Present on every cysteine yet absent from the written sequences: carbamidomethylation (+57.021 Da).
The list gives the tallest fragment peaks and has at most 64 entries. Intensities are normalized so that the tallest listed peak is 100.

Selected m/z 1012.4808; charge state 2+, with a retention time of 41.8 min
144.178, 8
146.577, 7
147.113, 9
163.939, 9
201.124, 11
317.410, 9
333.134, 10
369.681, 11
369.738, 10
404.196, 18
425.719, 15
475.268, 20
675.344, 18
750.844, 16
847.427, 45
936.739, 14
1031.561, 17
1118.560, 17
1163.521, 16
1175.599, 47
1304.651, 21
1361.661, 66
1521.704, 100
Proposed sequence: GAGAFVCGEGSALTASIEGNR
Assignment confidence: 90%
Molecular formula: C83H134N26O31S
Mass error: +2.0 ppm
Intensity explained: 70%
Bonds covered: 9 of 20
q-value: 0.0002
Organism: Anaerostipes caccae
Neutral mass: 2022.947 Da
Residues whose order the peaks leave open: G1-F5, A12-L13, T14-A15, S16-R21
Peak labels:
675.344	y6
847.427	y8
1031.561	y10
1118.560	y11
1175.599	y12
1304.651	y13
1361.661	y14
1521.704	y15
404.196	b5
201.124	SI internal

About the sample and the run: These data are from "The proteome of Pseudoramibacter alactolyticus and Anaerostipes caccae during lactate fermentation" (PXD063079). Organisms in this study: Anaerostipes caccae and Pseudoramibacter alactolyticus. Conditions of this sample: material: cells; time: mid-exponential phase. Proteins were digested with trypsin. Instrument used: Q Exactive. Fragmentation used: HCD.